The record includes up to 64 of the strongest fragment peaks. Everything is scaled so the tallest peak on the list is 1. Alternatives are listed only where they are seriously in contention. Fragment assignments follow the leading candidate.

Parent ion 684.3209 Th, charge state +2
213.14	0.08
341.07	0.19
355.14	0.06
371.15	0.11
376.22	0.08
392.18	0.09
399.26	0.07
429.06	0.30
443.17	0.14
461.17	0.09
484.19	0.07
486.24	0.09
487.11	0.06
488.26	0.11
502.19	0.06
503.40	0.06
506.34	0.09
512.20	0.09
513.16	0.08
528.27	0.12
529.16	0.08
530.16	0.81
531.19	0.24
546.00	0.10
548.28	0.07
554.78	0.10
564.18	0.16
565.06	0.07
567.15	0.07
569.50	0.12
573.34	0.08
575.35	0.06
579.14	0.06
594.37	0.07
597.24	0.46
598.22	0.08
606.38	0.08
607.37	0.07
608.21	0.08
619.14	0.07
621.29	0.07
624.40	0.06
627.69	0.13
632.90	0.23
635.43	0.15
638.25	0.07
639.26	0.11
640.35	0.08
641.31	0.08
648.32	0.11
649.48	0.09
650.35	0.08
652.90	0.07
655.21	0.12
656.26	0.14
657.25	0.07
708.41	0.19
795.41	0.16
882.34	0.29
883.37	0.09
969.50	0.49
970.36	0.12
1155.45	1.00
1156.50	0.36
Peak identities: y4 = 506.34, y5 +D = 621.29, y6 +S = 708.41, y7 +S = 795.41, y8 +S = 882.34, y9 +S = 969.50, y11 +GE = 1155.45, b2 +LV = 213.14, b4 +GE = 399.26, b5 +S = 486.24, b6 +S = 573.34, y4-H2O = 488.26, y8 iso1 = 883.37, y9 iso1 = 970.36, y11 iso1 = 1156.50
Rank 1: LVGESSSSDEMVK - firm, 99%
Mods: none
Precursor error: -1.0 ppm
Bonds covered: 7 of 12
From protein: Calpain-like cysteine peptidase (TCDM_09423, V5BEL3)
Species: Trypanosoma cruzi
Order taken from the database: L1-V2, G3-E4, E10-K13

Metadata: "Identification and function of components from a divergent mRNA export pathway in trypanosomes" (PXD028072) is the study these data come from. The sample under study is from Trypanosoma cruzi Dm28c. Conditions of this sample: strain: Dm28c; treatment: pull-down bait TceIF4AIII. Proteins were proteolysed with trypsin. Note that the instrument was LTQ Orbitrap XL ETD. Fragments were measured at unit resolution, so match them within 0.5 m/z.